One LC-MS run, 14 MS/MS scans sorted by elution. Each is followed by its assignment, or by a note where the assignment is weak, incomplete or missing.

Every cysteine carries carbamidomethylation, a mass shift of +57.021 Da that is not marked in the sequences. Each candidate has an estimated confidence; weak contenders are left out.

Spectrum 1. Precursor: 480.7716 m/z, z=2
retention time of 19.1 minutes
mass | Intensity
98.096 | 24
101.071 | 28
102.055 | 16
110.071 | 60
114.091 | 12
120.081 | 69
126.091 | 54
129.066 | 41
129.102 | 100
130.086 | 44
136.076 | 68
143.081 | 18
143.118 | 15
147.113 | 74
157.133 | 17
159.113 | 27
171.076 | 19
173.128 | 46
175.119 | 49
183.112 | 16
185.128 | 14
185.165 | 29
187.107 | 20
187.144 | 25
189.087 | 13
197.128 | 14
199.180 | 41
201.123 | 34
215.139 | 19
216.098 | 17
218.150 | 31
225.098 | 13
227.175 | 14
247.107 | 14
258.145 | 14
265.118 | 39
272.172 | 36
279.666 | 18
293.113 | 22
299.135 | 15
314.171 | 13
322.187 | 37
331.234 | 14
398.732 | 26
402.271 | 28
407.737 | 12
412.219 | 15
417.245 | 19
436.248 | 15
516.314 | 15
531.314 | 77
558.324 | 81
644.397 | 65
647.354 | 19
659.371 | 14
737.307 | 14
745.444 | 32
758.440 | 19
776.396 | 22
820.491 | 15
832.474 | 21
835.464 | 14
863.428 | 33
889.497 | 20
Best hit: no confident match

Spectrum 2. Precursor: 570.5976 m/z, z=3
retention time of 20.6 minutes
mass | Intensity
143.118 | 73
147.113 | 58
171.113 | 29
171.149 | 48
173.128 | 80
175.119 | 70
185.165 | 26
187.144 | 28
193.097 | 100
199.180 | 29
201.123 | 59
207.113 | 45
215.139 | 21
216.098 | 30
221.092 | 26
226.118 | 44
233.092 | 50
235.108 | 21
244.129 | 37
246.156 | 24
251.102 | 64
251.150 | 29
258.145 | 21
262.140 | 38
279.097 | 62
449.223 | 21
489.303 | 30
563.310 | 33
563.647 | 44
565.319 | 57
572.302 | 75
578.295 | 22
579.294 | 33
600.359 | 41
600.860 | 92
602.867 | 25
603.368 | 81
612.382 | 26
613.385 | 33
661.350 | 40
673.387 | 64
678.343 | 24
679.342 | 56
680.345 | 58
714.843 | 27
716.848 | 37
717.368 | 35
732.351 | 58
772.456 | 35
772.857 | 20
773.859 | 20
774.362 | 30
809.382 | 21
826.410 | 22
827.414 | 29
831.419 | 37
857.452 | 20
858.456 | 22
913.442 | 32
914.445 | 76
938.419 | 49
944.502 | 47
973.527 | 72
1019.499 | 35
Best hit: YDAEAHDMIGDVKDK with an M+3 precursor
Match confidence: 0.90
Ion assignments: 251.10 [a(2)], 279.10 [b(2)], 147.11 [y(1)], 661.35 [y(6)], 262.14 [y(2)], 244.13 [y(2)-H2O], 489.30 [y(4)], 714.84 [y(13)²⁺]

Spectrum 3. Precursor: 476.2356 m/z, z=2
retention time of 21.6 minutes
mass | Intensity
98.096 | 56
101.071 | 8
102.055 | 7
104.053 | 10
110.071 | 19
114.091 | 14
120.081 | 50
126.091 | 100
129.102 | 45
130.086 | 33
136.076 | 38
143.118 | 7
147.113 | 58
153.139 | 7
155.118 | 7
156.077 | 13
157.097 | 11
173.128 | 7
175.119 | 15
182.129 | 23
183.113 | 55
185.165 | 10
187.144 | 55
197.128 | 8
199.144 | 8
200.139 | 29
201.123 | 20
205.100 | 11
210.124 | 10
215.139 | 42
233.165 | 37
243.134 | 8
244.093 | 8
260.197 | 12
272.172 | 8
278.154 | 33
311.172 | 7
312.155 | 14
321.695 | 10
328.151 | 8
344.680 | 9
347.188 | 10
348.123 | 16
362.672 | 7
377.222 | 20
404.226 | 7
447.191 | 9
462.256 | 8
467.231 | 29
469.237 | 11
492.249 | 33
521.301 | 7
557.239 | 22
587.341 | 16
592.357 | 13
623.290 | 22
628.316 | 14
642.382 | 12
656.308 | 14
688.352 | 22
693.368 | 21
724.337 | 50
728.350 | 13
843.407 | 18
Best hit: QVTMDVMK
Match confidence: 0.99
Ion assignments: 147.11 [y(1)], 724.34 [y(6)], 129.10 [y(1)-H2O], 492.25 [y(4)], 130.09 [y(1)-NH3], 278.15 [y(2)], 467.23 [precursor-H2O²⁺], 200.14 [a(2)], 557.24 [b(5)-H2O], 623.29 [y(5)], 377.22 [y(3)], 348.12 [internal-TMD], 656.31 [b(6)-H2O], 312.16 [b(3)-NH3], 104.05 [imm(M)], 210.12 [b(2)-H2O], 447.19 [internal-VTMD], 101.07 [a(1)], 362.67 [y(6)²⁺], 311.17 [b(3)-H2O]

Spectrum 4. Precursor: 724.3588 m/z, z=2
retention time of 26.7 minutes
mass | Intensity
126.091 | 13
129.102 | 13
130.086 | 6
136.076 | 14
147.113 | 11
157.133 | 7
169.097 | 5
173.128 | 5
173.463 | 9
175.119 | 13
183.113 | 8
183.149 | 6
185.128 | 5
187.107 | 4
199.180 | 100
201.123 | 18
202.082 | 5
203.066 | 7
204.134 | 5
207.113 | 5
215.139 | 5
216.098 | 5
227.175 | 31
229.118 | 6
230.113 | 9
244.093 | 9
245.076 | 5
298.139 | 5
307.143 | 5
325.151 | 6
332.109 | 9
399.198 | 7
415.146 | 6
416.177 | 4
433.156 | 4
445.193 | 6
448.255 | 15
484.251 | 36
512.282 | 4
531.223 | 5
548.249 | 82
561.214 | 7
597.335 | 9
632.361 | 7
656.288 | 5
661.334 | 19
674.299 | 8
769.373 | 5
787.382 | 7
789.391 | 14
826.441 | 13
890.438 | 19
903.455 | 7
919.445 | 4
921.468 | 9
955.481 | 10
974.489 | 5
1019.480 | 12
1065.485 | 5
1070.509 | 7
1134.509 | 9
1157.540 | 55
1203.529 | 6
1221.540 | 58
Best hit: TGITGEDIPAVSCK
Match confidence: 0.75
Ion assignments: 661.33 [y(6)], 129.10 [y(1)-H2O], 147.11 [y(1)], 955.48 [b(10)], 674.30 [b(7)], 787.38 [b(8)], 130.09 [y(1)-NH3], 769.37 [b(8)-H2O], 656.29 [b(7)-H2O], 307.14 [y(2)]

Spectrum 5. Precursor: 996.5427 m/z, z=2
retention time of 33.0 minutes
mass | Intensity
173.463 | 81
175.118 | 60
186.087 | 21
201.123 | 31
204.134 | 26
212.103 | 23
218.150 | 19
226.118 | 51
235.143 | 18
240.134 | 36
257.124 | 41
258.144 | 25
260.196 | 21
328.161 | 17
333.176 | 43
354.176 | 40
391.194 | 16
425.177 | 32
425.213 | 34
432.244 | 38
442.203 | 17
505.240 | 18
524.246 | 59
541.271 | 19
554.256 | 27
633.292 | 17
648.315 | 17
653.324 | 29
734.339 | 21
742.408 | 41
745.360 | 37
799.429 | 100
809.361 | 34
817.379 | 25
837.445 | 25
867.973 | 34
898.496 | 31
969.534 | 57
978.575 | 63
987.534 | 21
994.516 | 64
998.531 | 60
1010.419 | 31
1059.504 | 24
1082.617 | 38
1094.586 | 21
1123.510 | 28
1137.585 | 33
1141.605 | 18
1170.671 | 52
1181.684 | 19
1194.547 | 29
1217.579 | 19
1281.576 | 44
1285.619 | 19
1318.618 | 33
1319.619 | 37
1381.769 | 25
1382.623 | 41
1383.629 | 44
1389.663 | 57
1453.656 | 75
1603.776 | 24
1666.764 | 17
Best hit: none found

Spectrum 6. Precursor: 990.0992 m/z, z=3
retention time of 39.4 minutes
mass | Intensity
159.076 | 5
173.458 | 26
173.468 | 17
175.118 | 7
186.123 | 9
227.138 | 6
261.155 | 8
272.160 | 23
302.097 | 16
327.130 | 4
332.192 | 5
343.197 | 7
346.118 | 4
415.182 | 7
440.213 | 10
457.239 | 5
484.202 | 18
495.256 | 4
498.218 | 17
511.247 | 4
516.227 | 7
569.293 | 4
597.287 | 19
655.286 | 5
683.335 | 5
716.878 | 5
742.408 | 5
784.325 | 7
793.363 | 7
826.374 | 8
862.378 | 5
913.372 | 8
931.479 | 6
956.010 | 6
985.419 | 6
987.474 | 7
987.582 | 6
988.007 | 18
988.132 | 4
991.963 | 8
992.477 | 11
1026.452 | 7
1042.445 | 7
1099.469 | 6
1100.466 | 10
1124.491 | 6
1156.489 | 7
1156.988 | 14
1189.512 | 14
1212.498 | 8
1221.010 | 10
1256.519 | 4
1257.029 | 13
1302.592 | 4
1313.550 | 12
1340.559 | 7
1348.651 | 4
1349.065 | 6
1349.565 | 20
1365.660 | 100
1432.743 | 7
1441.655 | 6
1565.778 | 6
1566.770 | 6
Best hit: SAIANAENNNGMDADRLYIEECYANK with a sodium ion in place of a proton (+21.982 Da); the site is not settled
Match confidence: 0.90
Ion assignments: 272.16 [b(3)], 1156.99 [y(19)²⁺ 13C], 1189.51 [y(9)], 1313.55 [y(22)²⁺], 440.21 [b(5)-NH3], 1221.01 [y(20)²⁺], 1212.50 [y(20)-NH3²⁺], 261.16 [y(2)], 913.37 [y(7)], 1042.45 [y(17)²⁺], 1340.56 [y(23)-NH3²⁺], 343.20 [b(4)], 1156.49 [y(19)²⁺], 1026.45 [y(8)], 784.33 [y(6)], 1349.07 [y(23)²⁺], 1099.47 [y(18)²⁺], 985.42 [y(16)²⁺], 159.08 [b(2)], 332.19 [y(3)], 457.24 [b(5)], 655.29 [y(5)], 495.26 [y(4)], 511.25 [b(6)-NH3], 1256.52 [y(21)²⁺], 1302.59 [y(10)]

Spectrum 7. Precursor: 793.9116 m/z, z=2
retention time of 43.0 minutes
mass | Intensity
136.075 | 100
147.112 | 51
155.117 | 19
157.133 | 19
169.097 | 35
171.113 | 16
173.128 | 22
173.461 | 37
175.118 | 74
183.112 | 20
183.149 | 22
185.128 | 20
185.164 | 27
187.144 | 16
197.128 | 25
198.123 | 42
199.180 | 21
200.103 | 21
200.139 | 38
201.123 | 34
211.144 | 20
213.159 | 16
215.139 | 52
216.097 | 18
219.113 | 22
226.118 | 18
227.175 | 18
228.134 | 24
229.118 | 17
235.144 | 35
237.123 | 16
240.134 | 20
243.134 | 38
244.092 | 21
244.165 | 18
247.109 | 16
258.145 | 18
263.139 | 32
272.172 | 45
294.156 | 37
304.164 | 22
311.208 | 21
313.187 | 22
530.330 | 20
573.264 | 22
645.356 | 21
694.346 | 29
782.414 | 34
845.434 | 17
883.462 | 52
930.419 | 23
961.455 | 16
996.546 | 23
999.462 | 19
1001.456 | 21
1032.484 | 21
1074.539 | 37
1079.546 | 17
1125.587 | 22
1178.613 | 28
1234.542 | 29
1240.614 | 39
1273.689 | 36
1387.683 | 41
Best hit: AKFDELTHDLVE(+14.02)R
Match confidence: 0.65
Also possible: AKFDELTHD(+14.02)LVER (0.10)
The doubt is over which residue is modified.
Ion assignments (top candidate): 175.12 [y(1)], 883.46 [y(7)], 1387.68 [y(11)], 1240.61 [y(10)], 200.14 [b(2)], 782.41 [y(6)], 694.35 [y(11)²⁺], 996.55 [y(8)], 573.26 [b(5)-H2O], 1125.59 [y(9)], 645.36 [y(5)], 183.11 [b(2)-NH3], 530.33 [y(4)]

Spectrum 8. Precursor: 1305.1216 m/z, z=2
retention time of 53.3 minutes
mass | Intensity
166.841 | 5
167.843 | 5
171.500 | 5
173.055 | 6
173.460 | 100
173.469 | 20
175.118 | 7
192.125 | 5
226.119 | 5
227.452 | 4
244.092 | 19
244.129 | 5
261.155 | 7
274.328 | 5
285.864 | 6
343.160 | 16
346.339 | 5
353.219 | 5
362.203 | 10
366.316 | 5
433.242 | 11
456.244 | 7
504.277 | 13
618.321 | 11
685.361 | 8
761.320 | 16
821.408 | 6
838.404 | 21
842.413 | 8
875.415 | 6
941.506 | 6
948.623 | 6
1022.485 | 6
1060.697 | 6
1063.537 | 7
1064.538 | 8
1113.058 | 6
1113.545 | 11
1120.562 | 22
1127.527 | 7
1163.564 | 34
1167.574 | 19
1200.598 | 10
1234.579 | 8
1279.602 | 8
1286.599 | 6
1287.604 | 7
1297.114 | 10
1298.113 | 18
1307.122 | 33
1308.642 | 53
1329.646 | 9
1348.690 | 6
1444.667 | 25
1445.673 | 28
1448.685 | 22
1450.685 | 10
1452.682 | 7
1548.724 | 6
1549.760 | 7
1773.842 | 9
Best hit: DGAVILDHLEHEDPEVGYNAATNK with an M+2 precursor
Match confidence: 0.99
Ion assignments: 1163.56 [y(11)], 1445.67 [b(13) 13C], 1444.67 [b(13)], 838.40 [y(8)], 244.09 [b(3)], 343.16 [b(4)], 504.28 [y(5)], 618.32 [y(6)], 433.24 [y(4)], 362.20 [y(3)], 1200.60 [b(11)], 1329.65 [b(12)], 1064.54 [b(10) 13C], 456.24 [b(5)], 1063.54 [b(10)], 261.16 [y(2)], 173.06 [b(2)], 821.41 [b(8)], 244.13 [y(2)-NH3]

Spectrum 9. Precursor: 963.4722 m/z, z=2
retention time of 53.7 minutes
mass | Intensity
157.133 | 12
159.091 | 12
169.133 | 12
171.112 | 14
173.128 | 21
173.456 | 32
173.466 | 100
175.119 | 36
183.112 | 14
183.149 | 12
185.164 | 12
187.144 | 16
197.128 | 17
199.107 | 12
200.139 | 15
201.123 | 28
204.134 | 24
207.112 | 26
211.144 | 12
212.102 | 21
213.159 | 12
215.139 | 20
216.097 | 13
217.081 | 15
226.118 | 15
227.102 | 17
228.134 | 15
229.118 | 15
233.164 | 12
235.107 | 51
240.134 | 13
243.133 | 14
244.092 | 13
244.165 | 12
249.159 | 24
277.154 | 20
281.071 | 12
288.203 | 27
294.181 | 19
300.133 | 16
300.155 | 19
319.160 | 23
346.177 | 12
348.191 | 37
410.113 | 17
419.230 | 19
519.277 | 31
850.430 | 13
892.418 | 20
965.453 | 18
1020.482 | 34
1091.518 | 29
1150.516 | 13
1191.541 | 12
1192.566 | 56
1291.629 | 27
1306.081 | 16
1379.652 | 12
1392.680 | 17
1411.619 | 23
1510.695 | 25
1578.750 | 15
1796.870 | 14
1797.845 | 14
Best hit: unknown

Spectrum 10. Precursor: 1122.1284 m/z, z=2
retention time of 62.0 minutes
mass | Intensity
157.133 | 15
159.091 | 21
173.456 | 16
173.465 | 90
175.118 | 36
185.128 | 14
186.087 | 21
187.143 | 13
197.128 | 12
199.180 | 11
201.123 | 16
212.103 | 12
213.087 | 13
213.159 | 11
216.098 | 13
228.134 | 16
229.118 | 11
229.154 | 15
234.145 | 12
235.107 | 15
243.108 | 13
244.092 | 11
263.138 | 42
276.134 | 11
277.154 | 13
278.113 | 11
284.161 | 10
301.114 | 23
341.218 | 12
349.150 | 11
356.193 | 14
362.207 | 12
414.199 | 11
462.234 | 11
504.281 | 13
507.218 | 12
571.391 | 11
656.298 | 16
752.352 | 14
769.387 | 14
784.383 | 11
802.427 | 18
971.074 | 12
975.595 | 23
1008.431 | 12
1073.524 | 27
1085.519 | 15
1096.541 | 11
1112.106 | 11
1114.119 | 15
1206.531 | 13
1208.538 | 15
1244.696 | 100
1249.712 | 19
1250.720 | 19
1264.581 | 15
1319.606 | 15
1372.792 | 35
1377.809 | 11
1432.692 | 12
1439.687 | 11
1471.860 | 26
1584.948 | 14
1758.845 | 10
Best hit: NADLNQLVKPGDKFEALVLR with an M+3 precursor
Match confidence: 0.99
Ion assignments: 1244.70 [y(11)], 175.12 [y(1)], 1372.79 [y(12)], 1471.86 [y(13)], 975.60 [y(8)], 301.11 [b(3)], 186.09 [b(2)], 656.30 [b(6)], 769.39 [b(7)], 356.19 [internal-LNQ], 1584.95 [y(14)], 752.35 [b(7)-NH3], 341.22 [internal-QLV], 571.39 [y(5)], 414.20 [b(4)], 1112.11 [precursor-NH3²⁺]

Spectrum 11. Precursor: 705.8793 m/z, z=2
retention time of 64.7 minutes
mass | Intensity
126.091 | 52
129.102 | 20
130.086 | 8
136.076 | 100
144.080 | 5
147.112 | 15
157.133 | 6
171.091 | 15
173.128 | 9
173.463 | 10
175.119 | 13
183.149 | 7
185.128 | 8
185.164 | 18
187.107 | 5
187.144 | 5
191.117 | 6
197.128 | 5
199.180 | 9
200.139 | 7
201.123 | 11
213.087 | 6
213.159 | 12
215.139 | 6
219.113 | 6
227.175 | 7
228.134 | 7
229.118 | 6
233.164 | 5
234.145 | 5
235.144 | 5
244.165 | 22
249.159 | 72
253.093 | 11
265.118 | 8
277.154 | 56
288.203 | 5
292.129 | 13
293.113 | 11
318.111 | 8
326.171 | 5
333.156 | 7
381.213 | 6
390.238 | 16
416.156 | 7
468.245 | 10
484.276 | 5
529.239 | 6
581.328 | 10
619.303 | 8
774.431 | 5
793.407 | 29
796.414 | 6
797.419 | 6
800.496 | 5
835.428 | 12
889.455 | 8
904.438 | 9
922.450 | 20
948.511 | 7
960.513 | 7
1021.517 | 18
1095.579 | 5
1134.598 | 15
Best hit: YLLVEPDLSFSK
Match confidence: 0.99
Ion assignments: 136.08 [imm(Y)], 249.16 [a(2)], 277.15 [b(2)], 793.41 [y(7)], 922.45 [y(8)], 129.10 [y(1)-H2O], 185.16 [internal-LV-CO], 1021.52 [y(9)], 390.24 [b(3)], 147.11 [y(1)], 1134.60 [y(10)], 213.16 [internal-LV], 201.12 [internal-LS], 581.33 [y(5)], 468.25 [y(4)], 199.18 [internal-LL-CO], 173.13 [internal-LS-CO], 904.44 [y(8)-H2O], 130.09 [y(1)-NH3], 227.18 [internal-LL], 229.12 [internal-VE], 213.09 [internal-PD], 381.21 [y(3)], 326.17 [internal-VEP], 234.15 [y(2)]

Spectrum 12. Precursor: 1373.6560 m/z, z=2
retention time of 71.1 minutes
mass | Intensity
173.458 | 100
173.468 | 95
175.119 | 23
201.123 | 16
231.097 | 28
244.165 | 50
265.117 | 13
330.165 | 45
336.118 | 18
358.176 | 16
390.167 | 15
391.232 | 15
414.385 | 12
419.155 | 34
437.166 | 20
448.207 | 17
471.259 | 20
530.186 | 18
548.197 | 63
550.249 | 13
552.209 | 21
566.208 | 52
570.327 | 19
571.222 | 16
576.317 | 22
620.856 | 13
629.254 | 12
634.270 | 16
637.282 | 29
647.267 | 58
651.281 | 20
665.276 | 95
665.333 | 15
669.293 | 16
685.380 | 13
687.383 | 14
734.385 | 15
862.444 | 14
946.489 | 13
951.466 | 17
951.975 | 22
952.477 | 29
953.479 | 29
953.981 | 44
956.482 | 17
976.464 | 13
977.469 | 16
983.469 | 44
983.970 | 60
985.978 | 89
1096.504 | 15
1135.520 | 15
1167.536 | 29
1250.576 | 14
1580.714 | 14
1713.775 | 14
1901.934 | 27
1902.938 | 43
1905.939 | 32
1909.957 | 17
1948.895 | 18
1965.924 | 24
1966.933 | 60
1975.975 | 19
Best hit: DGYTEVIPPYLVNDASM(+15.99)QGTGQFPK with an M+3 precursor
Match confidence: 0.99
Ion assignments: 665.28 [b(6)], 548.20 [b(5)-H2O], 1966.93 [y(18) 13C], 983.97 [y(18)²⁺ 13C], 647.27 [b(6)-H2O], 566.21 [b(5)], 244.17 [y(2)], 330.17 [internal-TEV], 983.47 [y(18)²⁺], 1902.94 [y(18)-CH4SO 13C], 419.16 [b(4)-H2O], 637.28 [a(6)], 1167.54 [y(11)], 952.48 [y(18)-CH4SO²⁺ 13C2], 1901.93 [y(18)-CH4SO], 1965.92 [y(18)], 576.32 [y(5)], 951.98 [y(18)-CH4SO²⁺ 13C], 471.26 [internal-IPPY], 437.17 [b(4)], 570.33 [internal-PPYLV], 1948.90 [y(18)-NH3], 336.12 [b(3)], 951.47 [y(18)-CH4SO²⁺], 358.18 [internal-PPY], 391.23 [y(3)], 1135.52 [b(10)], 734.39 [y(7)], 1096.50 [y(10)], 862.44 [y(8)]

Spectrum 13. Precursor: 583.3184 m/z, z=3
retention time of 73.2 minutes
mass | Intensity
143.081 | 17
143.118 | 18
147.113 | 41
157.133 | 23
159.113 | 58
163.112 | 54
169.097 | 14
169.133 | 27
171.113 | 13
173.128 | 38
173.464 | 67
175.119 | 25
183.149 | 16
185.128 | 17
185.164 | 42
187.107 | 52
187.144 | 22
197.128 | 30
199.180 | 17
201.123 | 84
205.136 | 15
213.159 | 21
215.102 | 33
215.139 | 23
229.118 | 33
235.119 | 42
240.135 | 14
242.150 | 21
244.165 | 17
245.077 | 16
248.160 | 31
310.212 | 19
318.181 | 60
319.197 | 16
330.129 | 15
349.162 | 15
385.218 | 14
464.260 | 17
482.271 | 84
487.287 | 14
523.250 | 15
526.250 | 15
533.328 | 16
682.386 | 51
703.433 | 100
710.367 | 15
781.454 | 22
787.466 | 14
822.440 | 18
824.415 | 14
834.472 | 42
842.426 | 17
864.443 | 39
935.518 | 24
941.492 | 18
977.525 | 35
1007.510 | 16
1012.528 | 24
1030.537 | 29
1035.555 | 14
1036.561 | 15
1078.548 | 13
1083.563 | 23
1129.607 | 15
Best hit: VDDPVLATTMGLTLATK with an M+2 precursor
Match confidence: 0.99
Ion assignments: 703.43 [y(7)], 187.11 [a(2)], 834.47 [y(8)], 147.11 [y(1)], 215.10 [b(2)], 248.16 [y(2)], 935.52 [y(9)], 310.21 [internal-PVL], 533.33 [y(5)], 319.20 [y(3)], 1036.56 [y(10)], 526.25 [b(5)], 330.13 [b(3)], 710.37 [b(7)]

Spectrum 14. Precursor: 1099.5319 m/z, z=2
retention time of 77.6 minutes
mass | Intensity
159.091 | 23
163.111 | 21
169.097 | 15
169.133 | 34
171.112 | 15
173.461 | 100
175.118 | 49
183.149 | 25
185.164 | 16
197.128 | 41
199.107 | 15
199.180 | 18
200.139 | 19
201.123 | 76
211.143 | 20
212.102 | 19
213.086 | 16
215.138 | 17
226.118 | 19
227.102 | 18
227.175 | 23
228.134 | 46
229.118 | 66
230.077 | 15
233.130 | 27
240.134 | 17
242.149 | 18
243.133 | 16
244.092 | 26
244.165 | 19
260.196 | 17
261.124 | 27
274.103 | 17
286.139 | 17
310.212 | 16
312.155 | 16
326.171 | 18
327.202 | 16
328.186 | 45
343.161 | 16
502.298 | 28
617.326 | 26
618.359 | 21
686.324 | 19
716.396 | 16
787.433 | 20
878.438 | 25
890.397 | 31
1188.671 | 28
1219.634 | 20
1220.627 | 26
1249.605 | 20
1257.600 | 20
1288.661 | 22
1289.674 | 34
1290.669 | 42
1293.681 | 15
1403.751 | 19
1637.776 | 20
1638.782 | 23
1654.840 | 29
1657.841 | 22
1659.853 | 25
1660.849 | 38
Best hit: SGETGDTFIADFAVAVN(+0.98)GGQLK
Match confidence: 0.90
Ion assignments: 1290.67 [y(13)], 890.40 [b(9)-H2O], 502.30 [y(5)], 617.33 [y(6)], 1220.63 [y(12) 13C], 787.43 [y(8)], 1219.63 [y(12)], 1403.75 [y(14)], 274.10 [b(3)], 260.20 [y(2)], 716.40 [y(7)]

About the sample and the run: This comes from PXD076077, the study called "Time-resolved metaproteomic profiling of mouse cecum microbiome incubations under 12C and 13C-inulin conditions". Peptides were produced with trypsin as the protease. Instrument: Orbitrap Fusion (fragmentation by HCD).